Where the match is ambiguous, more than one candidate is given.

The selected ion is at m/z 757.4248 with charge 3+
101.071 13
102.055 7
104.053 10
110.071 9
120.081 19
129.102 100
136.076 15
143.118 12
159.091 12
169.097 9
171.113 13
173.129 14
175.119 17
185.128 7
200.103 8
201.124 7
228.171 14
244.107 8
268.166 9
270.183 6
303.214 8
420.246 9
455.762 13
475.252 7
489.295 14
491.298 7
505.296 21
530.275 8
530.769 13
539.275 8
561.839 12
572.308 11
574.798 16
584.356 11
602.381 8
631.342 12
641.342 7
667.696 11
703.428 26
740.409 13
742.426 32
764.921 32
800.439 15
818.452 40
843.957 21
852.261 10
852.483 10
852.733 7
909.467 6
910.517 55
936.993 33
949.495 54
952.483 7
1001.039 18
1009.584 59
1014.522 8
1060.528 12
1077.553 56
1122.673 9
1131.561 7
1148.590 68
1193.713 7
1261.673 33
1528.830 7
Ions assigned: y1 +R (175.119); y2 +K (303.214); y3 +W (489.295); y4 +L (602.381); y5 +T (703.428); y6 +D (818.452); y7 +M (949.495); y7++ (475.252); y8 +Q (1077.553); y8++ (539.275); y9 +A (1148.590); y9++ (574.798); y10 +L (1261.673); y10++ (631.342); y13 +PAV (1528.830); y13++ (764.921); y14++ +A (800.439); y15++ +S (843.957); y16++ +W (936.993); y17++ +K (1001.039); y17+++ (667.696); b2 +GL (171.113); b3 +V (270.183); b5 +KW (584.356); b7 +SA (742.426); b8++ +P (420.246); b9 +A (910.517); b9++ (455.762); b10 +V (1009.584); b10++ (505.296); b11 +L (1122.673); b11++ (561.839); b12 +A (1193.713); y8-NH3 (1060.528); y8-H2O++ (530.275); y8-NH3++ (530.769); y9-NH3 (1131.561); a2 (143.118); internal-AP (169.097); internal-LA (185.128); internal-AQ (200.103); internal-VK (228.171); internal-PAV (268.166); imm. Q (101.071); imm. M (104.053); imm. W (159.091)
Call: GLVKWSAPAVLAQMDTLWKR, 0.99
Mods: none | Molecular formula: C105H168N28O26S | Matched intensity: 77% | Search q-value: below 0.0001 | From protein: Tetratricopeptide TPR_2 repeat protein (Amuc_0544, B2UP12) | Location: 976-995 | Protein's organism: Akkermansia muciniphila | Neutral mass: 2269.253 Da | Order not shown by the fragments: G1-L2

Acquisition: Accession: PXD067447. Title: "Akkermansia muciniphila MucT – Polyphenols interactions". The sample under study is from Akkermansia muciniphila ATCC BAA-835. The enzyme used for digestion was trypsin. Setup: Orbitrap Exploris 480, HCD.